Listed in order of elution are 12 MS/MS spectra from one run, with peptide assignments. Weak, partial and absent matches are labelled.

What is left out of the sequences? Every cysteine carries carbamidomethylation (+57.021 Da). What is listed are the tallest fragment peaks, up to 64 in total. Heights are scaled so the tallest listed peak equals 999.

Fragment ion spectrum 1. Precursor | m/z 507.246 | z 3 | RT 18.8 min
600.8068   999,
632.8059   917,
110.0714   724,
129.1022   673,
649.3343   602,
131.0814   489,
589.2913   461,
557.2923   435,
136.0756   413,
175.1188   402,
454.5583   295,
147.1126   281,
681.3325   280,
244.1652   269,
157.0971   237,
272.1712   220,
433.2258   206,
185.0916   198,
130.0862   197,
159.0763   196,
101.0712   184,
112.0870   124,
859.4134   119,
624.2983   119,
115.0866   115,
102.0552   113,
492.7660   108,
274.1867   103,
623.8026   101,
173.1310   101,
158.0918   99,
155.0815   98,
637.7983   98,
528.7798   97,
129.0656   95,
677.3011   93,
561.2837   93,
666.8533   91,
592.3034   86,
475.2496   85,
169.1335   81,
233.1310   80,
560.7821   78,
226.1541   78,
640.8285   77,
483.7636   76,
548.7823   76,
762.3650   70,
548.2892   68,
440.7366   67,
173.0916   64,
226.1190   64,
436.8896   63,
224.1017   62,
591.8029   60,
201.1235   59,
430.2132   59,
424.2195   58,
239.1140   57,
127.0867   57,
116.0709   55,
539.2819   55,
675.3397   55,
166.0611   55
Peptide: SAPSGPVR[Methyl]SSSGM[Oxidation]GGR
Reliability: 0.35
Next best: something unlisted, probability 0.65
Marked peaks: 175.1188 [y1+], 560.7821 [y11++], 589.2913 [y12++], 632.8059 [y13++], 681.3325 [y14++], 454.5583 [y14+++], 159.0763 [b2+], 158.0918 [y1-NH3+], 528.7798 [y11-CH4SO++], 557.2923 [y12-CH4SO++], 600.8068 [y13-CH4SO++], 623.8026 [y13-H2O++], 624.2983 [y13-NH3++], 649.3343 [y14-CH4SO++], 131.0814 [a2+], 112.0870 [immonium R-NH3], 561.2837 [y11++ 13C]

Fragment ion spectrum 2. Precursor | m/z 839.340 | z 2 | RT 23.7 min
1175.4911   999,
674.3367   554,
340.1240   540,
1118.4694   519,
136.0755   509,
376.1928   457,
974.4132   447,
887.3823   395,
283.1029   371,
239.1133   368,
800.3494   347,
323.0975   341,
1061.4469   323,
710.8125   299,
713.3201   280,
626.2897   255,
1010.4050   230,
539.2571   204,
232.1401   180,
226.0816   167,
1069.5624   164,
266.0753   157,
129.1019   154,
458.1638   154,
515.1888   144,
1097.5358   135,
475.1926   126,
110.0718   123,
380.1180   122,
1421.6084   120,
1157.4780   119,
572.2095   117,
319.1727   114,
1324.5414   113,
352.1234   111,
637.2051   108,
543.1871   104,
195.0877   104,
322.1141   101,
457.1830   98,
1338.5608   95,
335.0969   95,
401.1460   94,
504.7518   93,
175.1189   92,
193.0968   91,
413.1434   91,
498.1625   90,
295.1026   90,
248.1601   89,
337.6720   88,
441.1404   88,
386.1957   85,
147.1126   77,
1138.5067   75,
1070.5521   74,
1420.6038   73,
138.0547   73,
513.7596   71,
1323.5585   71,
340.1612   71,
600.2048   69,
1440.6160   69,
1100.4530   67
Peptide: N[Ammonia-loss]QGGYGGSSSSSSYGSGR
Reliability: 0.70
Next best: something unlisted, probability 0.30
Marked peaks: 175.1189 [y1+], 232.1401 [y2+], 319.1727 [y3+], 376.1928 [y4+], 539.2571 [y5+], 626.2897 [y6+], 713.3201 [y7+], 800.3494 [y8+], 887.3823 [y9+], 974.4132 [y10+], 1061.4469 [y11+], 1118.4694 [y12+], 1175.4911 [y13+], 1338.5608 [y14+], 226.0816 [b2+], 283.1029 [b3+], 340.1240 [b4+], 1100.4530 [y12-H2O+], 1157.4780 [y13-H2O+], 266.0753 [b3-NH3+], 322.1141 [b4-H2O+], 323.0975 [b4-NH3+], 543.1871 [b6-NH3+], 600.2048 [b7-NH3+], 136.0755 [immonium Y]

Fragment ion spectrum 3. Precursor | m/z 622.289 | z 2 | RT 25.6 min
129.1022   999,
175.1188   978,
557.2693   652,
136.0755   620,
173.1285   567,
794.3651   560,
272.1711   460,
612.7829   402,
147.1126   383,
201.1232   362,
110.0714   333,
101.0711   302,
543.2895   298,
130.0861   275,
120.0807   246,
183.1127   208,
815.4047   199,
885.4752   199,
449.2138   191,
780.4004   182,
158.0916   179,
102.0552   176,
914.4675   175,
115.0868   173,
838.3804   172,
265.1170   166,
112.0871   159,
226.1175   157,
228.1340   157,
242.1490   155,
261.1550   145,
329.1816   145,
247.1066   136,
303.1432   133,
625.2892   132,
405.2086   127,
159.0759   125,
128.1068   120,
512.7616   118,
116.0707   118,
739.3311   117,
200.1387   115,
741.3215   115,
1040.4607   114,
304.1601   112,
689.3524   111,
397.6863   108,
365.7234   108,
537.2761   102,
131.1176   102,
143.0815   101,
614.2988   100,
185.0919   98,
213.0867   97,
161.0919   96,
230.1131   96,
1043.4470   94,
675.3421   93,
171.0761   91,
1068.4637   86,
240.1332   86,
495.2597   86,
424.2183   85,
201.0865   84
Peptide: VTSTNN[Deamidated]MAYNK
Reliability: 0.85
Next best: something unlisted, probability 0.15
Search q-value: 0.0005
Marked peaks: 147.1126 [y1+], 261.1550 [y2+], 424.2183 [y3+], 495.2597 [y4+], 741.3215 [y6+], 1043.4470 [y9+], 201.1232 [b2+], 129.1022 [y1-H2O+], 130.0861 [y1-NH3+], 183.1127 [b2-H2O+], 173.1285 [a2+], 136.0755 [immonium Y]

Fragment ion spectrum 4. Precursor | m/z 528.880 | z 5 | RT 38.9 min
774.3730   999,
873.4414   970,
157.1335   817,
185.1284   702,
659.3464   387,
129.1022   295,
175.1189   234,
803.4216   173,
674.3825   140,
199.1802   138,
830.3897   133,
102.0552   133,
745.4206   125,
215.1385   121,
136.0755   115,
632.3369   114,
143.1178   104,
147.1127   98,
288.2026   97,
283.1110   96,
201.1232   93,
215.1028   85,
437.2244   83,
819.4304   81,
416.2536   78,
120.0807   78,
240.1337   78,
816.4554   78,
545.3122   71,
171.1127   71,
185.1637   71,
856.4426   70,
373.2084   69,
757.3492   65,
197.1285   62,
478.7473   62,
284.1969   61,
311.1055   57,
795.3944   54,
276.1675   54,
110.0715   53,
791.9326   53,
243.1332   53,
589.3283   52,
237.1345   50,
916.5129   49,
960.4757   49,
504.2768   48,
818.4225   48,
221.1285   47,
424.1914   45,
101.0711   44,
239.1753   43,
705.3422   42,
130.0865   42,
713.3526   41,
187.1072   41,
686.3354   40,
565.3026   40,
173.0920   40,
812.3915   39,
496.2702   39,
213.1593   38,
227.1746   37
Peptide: VAEKEELEQGSRPAPTLEEEKIR via the M+2 peak
Reliability: 0.80
Next best: VAEKEELEQ[Deamidated]GSRPAPTLEEEKIR via the M+1 peak, probability 0.05
Marked peaks for the leading candidate: 175.1189 [y1+], 288.2026 [y2+], 674.3825 [y5+], 803.4216 [y6+], 916.5129 [y7+], 791.9326 [y14++], 171.1127 [b2+], 686.3354 [b6+], 143.1178 [a2+], 101.0711 [immonium Q], 102.0552 [immonium E]

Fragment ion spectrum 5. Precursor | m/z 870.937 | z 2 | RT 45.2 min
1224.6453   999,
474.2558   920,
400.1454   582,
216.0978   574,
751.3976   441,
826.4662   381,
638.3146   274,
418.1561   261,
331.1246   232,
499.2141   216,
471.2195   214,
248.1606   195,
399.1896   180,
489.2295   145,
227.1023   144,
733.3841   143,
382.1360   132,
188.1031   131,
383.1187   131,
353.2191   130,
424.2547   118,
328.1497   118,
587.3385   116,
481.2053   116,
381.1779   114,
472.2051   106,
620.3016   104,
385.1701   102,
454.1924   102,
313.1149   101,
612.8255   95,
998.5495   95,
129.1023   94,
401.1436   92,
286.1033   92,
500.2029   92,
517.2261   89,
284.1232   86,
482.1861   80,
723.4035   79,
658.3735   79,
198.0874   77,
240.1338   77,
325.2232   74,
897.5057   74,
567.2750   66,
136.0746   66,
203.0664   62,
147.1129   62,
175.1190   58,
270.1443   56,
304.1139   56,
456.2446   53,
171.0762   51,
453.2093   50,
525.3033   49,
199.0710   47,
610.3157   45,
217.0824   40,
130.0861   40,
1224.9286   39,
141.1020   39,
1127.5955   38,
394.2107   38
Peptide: NTN[Deamidated]SVPETAPAAIPETK
Reliability: 0.95
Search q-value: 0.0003
Marked peaks: 147.1129 [y1+], 248.1606 [y2+], 474.2558 [y4+], 587.3385 [y5+], 658.3735 [y6+], 826.4662 [y8+], 897.5057 [y9+], 998.5495 [y10+], 1127.5955 [y11+], 1224.6453 [y12+], 612.8255 [y12++], 216.0978 [b2+], 331.1246 [b3+], 418.1561 [b4+], 517.2261 [b5+], 129.1023 [y1-H2O+], 130.0861 [y1-NH3+], 456.2446 [y4-H2O+], 198.0874 [b2-H2O+], 199.0710 [b2-NH3+], 313.1149 [b3-H2O+], 400.1454 [b4-H2O+], 499.2141 [b5-H2O+], 500.2029 [b5-NH3+], 188.1031 [a2+], 489.2295 [a5+], 203.0664 [N[Deamidated]S internal], 217.0824 [TN[Deamidated] internal], 227.1023 [PE internal], 240.1338 [APA internal], 270.1443 [TAP internal], 286.1033 [TN[Deamidated]S-H2O internal], 304.1139 [TN[Deamidated]S internal], 328.1497 [PET internal], 353.2191 [PAAI internal], 399.1896 [N[Deamidated]SVP internal], 567.2750 [PETAPA internal]

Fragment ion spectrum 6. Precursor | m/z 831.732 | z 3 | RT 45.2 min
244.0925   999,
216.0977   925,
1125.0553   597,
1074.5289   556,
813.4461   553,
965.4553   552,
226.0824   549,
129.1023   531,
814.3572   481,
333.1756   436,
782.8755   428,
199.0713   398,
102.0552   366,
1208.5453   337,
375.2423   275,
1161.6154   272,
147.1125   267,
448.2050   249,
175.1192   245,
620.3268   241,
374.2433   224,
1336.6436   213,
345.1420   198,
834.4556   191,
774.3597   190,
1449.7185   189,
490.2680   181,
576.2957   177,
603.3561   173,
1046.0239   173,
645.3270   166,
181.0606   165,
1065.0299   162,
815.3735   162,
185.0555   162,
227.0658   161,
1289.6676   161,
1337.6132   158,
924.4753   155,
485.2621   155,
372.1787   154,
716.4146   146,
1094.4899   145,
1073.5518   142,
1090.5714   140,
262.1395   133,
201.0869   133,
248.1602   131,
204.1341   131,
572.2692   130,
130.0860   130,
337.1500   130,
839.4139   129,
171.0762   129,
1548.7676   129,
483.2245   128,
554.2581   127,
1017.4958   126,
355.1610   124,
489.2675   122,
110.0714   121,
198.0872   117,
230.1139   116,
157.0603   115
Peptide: NETGGGEGIEVLKNEPYEKDGEK via the M+1 peak
Reliability: 0.99
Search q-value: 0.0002
Marked peaks: 147.1125 [y1+], 333.1756 [y3+], 448.2050 [y4+], 576.2957 [y5+], 965.4553 [y8+], 483.2245 [y8++], 1094.4899 [y9+], 1208.5453 [y10+], 1336.6436 [y11+], 1449.7185 [y12+], 1548.7676 [y13+], 839.4139 [y14++], 924.4753 [y16++], 1017.4958 [y18++], 1046.0239 [y19++], 1074.5289 [y20++], 1125.0553 [y21++], 244.0925 [b2+], 345.1420 [b3+], 129.1023 [y1-H2O+], 130.0860 [y1-NH3+], 226.0824 [b2-H2O+], 227.0658 [b2-NH3+], 216.0977 [a2+], 102.0552 [immonium E]

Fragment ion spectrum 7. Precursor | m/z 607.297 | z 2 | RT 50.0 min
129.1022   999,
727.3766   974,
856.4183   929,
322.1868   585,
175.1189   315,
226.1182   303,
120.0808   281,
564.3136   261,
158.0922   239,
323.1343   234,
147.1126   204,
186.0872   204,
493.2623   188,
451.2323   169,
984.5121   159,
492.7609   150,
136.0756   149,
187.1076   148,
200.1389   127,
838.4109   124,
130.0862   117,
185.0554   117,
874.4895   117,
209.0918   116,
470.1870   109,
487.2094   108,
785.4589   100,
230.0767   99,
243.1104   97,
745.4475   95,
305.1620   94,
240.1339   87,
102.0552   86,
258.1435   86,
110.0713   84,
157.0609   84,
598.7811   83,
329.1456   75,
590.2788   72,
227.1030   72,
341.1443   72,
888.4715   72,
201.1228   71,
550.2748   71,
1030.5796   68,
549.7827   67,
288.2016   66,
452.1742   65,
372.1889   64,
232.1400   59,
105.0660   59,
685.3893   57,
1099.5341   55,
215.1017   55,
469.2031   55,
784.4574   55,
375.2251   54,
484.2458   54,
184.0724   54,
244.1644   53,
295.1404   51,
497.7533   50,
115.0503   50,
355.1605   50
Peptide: NN[Deamidated]KEYLEFR
Reliability: 0.75
Next best: N[Deamidated]NKEYLEFR, probability 0.20
Marked peaks for the leading candidate: 175.1189 [y1+], 322.1868 [y2+], 451.2323 [y3+], 564.3136 [y4+], 727.3766 [y5+], 856.4183 [y6+], 984.5121 [y7+], 492.7609 [y7++], 1099.5341 [y8+], 550.2748 [y8++], 230.0767 [b2+], 487.2094 [b4+], 158.0922 [y1-NH3+], 305.1620 [y2-NH3+], 838.4109 [y6-H2O+], 484.2458 [y7-NH3++], 341.1443 [b3-NH3+], 469.2031 [b4-H2O+], 470.1870 [b4-NH3+], 598.7811 [prec-NH3++], 240.1339 [KE-H2O internal], 258.1435 [KE internal], 102.0552 [immonium E], 120.0808 [immonium F], 136.0756 [immonium Y]

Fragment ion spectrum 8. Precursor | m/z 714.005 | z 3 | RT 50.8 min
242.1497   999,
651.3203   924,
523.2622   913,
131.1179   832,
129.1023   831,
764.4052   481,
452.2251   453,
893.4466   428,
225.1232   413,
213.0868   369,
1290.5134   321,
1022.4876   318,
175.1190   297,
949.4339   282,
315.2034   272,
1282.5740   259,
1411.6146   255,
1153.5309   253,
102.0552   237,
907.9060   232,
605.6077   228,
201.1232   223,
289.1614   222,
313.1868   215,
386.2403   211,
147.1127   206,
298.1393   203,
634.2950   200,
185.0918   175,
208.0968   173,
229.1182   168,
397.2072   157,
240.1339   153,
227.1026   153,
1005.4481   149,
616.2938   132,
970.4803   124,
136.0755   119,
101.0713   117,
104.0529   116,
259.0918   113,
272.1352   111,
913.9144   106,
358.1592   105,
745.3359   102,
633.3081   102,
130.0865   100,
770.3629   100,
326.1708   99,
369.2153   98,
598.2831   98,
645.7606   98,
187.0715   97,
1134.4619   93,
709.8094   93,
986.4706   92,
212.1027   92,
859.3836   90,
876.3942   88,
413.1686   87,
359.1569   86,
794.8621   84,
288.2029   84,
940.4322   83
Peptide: LQATGEKEEMEELQAYNR via the M+1 peak
Reliability: 0.99
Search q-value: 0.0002
Marked peaks: 175.1190 [y1+], 289.1614 [y2+], 452.2251 [y3+], 523.2622 [y4+], 651.3203 [y5+], 764.4052 [y6+], 893.4466 [y7+], 1022.4876 [y8+], 1153.5309 [y9+], 1282.5740 [y10+], 1411.6146 [y11+], 770.3629 [y12++], 913.9144 [y15++], 949.4339 [y16++], 242.1497 [b2+], 313.1868 [b3+], 986.4706 [b9+], 272.1352 [y2-NH3+], 634.2950 [y5-NH3+], 940.4322 [y16-H2O++], 225.1232 [b2-NH3+], 397.2072 [b4-NH3+], 187.0715 [GE internal], 259.0918 [EE internal], 359.1569 [ATGE internal], 101.0713 [immonium Q], 102.0552 [immonium E], 104.0529 [immonium M], 136.0755 [immonium Y]

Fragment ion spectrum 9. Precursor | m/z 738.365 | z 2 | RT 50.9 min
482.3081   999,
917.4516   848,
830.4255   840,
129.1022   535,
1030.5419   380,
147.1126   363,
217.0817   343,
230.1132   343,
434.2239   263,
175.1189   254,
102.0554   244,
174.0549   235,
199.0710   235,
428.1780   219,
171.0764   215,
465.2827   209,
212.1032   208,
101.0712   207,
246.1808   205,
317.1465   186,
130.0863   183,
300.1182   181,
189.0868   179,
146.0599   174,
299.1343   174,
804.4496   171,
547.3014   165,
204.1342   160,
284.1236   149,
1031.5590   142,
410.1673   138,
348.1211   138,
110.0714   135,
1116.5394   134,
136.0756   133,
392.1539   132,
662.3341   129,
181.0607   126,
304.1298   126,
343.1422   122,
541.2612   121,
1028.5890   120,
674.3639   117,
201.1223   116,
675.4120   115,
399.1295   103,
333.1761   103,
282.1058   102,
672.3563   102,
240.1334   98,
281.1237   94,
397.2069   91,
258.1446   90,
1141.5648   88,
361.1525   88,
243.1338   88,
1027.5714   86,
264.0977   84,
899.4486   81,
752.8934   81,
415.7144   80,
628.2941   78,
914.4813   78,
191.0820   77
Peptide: ESTQLSPADLTEGK
Reliability: 0.99
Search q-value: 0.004
Marked peaks: 147.1126 [y1+], 204.1342 [y2+], 333.1761 [y3+], 434.2239 [y4+], 662.3341 [y6+], 830.4255 [y8+], 415.7144 [y8++], 917.4516 [y9+], 1030.5419 [y10+], 217.0817 [b2+], 129.1022 [y1-H2O+], 130.0863 [y1-NH3+], 899.4486 [y9-H2O+], 1141.5648 [y11-NH3+], 199.0710 [b2-H2O+], 300.1182 [b3-H2O+], 428.1780 [b4-H2O+], 541.2612 [b5-H2O+], 628.2941 [b6-H2O+], 102.0554 [a1+], 189.0868 [a2+], 201.1223 [LS internal], 212.1032 [TQ-H2O internal], 230.1132 [TQ internal], 284.1236 [PAD internal], 299.1343 [STQ-H2O internal], 317.1465 [STQ internal], 397.2069 [PADL internal], 101.0712 [immonium Q]

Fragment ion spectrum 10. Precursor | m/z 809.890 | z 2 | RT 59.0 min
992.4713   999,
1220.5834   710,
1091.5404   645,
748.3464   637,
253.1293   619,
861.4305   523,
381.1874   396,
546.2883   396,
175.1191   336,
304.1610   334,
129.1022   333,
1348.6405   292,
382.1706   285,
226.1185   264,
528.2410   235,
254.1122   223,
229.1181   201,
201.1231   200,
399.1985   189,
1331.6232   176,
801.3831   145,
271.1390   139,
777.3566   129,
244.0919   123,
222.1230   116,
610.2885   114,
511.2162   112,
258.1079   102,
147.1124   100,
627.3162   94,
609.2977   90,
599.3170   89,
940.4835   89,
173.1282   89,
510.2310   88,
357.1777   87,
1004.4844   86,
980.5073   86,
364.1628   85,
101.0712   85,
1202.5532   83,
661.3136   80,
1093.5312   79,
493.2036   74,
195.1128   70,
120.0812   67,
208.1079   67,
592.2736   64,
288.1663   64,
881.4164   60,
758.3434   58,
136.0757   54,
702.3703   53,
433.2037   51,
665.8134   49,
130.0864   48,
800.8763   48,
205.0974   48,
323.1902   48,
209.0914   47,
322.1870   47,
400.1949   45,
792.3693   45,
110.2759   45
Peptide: [Formyl]-NKQEVMISDLEER
Reliability: 0.90
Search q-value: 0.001
Marked peaks: 175.1191 [y1+], 304.1610 [y2+], 433.2037 [y3+], 546.2883 [y4+], 661.3136 [y5+], 748.3464 [y6+], 861.4305 [y7+], 992.4713 [y8+], 1091.5404 [y9+], 1220.5834 [y10+], 1348.6405 [y11+], 271.1390 [b2+], 399.1985 [b3+], 528.2410 [b4+], 758.3434 [b6+], 1331.6232 [y11-NH3+], 665.8134 [y11-H2O++], 253.1293 [b2-H2O+], 254.1122 [b2-NH3+], 381.1874 [b3-H2O+], 382.1706 [b3-NH3+], 510.2310 [b4-H2O+], 511.2162 [b4-NH3+], 609.2977 [b5-H2O+], 610.2885 [b5-NH3+], 801.3831 [prec-NH3++], 173.1282 [IS-CO internal], 201.1231 [IS internal], 229.1181 [EV internal], 258.1079 [QE internal], 357.1777 [QEV internal], 101.0712 [immonium Q]

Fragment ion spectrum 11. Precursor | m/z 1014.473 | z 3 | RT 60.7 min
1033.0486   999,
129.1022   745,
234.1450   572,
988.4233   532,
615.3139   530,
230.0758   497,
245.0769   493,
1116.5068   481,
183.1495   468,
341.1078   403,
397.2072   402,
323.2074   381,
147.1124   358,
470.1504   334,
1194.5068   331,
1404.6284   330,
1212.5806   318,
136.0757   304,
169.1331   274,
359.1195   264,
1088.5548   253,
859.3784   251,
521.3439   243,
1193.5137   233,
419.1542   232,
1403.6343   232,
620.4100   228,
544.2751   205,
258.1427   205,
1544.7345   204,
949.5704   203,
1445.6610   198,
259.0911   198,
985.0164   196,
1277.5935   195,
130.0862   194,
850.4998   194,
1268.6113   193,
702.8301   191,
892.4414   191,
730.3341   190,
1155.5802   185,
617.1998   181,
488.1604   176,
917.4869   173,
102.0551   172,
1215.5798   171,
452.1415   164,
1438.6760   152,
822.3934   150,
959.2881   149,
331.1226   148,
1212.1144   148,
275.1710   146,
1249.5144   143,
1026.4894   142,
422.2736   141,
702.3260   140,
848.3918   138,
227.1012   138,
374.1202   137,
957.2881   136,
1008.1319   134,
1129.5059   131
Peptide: GGDEEENDEPPKVVVTEVKEEDAFYSK via the M+2 peak
Reliability: 0.99
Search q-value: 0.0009
Marked peaks: 147.1124 [y1+], 234.1450 [y2+], 397.2072 [y3+], 544.2751 [y4+], 615.3139 [y5+], 730.3341 [y6+], 859.3784 [y7+], 988.4233 [y8+], 1116.5068 [y9+], 1215.5798 [y10+], 1445.6610 [y12+], 1544.7345 [y13+], 1033.0486 [y18++], 1212.1144 [y21++], 230.0758 [b3+], 359.1195 [b4+], 488.1604 [b5+], 617.1998 [b6+], 848.3918 [b16++], 1026.4894 [b19++], 1403.6343 [b25++], 129.1022 [y1-H2O+], 130.0862 [y1-NH3+], 1088.5548 [y19-H2O++], 341.1078 [b4-H2O+], 470.1504 [b5-H2O+], 957.2881 [b9-H2O+], 331.1226 [a4+], 1008.1319 [prec-NH3+++], 227.1012 [EP internal], 245.0769 [DE internal], 258.1427 [KE internal], 259.0911 [EE internal], 323.2074 [PPK internal], 374.1202 [DEE internal], 422.2736 [PPKV internal], 521.3439 [PPKVV internal], 620.4100 [PPKVVV internal], 102.0551 [immonium E], 136.0757 [immonium Y]

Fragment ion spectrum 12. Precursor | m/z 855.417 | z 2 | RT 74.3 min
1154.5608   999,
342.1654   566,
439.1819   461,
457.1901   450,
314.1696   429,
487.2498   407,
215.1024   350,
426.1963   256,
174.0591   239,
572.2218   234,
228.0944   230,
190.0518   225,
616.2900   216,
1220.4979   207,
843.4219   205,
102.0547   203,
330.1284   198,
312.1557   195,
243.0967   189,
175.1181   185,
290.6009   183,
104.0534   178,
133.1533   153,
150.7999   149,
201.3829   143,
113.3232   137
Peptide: [Formyl]-VDVDVPDVNIEGPDAK
Reliability: 0.35
Next best: something unlisted, probability 0.65
Marked peaks: 487.2498 [y5+], 616.2900 [y6+], 843.4219 [y8+], 1154.5608 [y11+], 243.0967 [b2+], 342.1654 [b3+], 457.1901 [b4+], 439.1819 [b4-H2O+], 215.1024 [a2+], 314.1696 [a3+], 312.1557 [DVP internal], 330.1284 [DVD internal], 426.1963 [PDVN internal], 102.0547 [immonium E]

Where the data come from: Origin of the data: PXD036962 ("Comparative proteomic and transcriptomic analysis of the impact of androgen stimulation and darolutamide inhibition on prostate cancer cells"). The sample comes from Homo sapiens. Androgen-sensitive VCaP prostate cancer cells were stimulated with the synthetic androgen R1881 and treated with the AR antagonist darolutamide, and profiled by label-free proteomics at two time points. The study compares protein responses with transcript responses to androgen stimulation and AR inhibition. The protease used was trypsin. Instrument: Q Exactive Plus, HCD.